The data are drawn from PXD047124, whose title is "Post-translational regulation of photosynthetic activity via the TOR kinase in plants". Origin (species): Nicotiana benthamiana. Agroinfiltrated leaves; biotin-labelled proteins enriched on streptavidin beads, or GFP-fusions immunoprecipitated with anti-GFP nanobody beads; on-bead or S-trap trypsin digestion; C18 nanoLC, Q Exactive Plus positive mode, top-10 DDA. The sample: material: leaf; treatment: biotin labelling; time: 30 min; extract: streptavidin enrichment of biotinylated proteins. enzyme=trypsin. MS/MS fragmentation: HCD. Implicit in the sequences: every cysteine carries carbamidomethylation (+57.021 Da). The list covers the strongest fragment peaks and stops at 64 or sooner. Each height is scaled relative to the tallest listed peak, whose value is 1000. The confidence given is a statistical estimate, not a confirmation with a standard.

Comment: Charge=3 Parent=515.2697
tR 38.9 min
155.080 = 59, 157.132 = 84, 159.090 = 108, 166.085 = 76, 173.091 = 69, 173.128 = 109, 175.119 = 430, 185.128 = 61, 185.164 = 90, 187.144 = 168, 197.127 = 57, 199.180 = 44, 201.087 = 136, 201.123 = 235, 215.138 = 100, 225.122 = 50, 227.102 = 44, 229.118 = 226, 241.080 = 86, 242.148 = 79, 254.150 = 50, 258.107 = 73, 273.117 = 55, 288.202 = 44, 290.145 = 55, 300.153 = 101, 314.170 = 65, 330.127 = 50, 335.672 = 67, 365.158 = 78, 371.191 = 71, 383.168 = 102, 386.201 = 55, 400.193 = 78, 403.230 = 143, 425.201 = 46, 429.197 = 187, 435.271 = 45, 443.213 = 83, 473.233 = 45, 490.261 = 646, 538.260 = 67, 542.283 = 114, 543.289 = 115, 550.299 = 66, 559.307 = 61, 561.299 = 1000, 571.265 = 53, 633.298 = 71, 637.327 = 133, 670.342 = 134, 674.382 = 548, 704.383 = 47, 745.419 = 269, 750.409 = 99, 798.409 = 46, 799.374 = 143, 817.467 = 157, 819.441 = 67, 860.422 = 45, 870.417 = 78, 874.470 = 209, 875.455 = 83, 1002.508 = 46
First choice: VEAELQEALAS(fo)LDK
Confidence: more likely than not
Competing matches: VEAELQEALASLDK(fo) [less likely]
Neutral mass: 1542.787 Da
Assignments, assuming the first: 561.299 [y5] | 674.382 [y6] | 745.419 [y7] | 201.123 [a2] | 229.118 [b2] | 429.197 [b4] | 799.374 [b7] | 670.342 [b6] | 542.283 [b5] | 300.153 [b3] | 443.213 [int(EAEL)] | 870.417 [b8] | 371.191 [int(ELQ)] | 314.170 [int(AEL)] | 330.127 [int(EAE)] | 1002.508 [y9] | 473.233 [y4-NH3]